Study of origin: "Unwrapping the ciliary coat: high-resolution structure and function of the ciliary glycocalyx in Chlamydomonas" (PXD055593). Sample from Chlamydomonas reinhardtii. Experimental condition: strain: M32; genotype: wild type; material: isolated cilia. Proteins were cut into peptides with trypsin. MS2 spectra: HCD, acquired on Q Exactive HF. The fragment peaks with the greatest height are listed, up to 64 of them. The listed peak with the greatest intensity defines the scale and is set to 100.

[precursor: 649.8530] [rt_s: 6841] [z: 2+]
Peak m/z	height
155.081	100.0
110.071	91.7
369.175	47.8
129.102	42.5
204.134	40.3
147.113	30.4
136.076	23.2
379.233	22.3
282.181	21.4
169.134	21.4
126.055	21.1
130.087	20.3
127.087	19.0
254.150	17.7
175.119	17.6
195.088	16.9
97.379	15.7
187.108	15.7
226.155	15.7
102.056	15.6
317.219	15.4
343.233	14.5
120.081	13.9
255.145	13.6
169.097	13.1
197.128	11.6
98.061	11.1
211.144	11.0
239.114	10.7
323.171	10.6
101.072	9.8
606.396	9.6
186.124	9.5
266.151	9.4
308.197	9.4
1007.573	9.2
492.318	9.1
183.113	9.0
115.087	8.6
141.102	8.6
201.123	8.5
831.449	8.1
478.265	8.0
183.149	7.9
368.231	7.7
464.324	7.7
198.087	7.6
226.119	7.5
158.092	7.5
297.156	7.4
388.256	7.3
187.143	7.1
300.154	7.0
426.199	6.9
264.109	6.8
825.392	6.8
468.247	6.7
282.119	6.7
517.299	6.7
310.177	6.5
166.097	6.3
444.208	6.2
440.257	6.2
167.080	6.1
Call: PGVDVAGSVEALGK
ID confidence: 0.99
Next best: nothing close
Mods: none
Calculated monoisotopic mass: 1297.6878 Da
Termini: one end was not made by the enzyme
Stretches of unproven order: P1-G2, A6-V9
Fragment matches:
y1 +K	147.113
y2 +G	204.134
y3 +L	317.219
y4 +A	388.256
y5 +E	517.299
y9	831.449
b2 +PG	155.081
b3 +V	254.150
b4 +D	369.175
b5 +V	468.247
y1-H2O	129.102
y1-NH3	130.087
y2-H2O	186.124
y2-NH3	187.108
a2	127.087
a3	226.155
int. VEA	300.154
imm E	102.056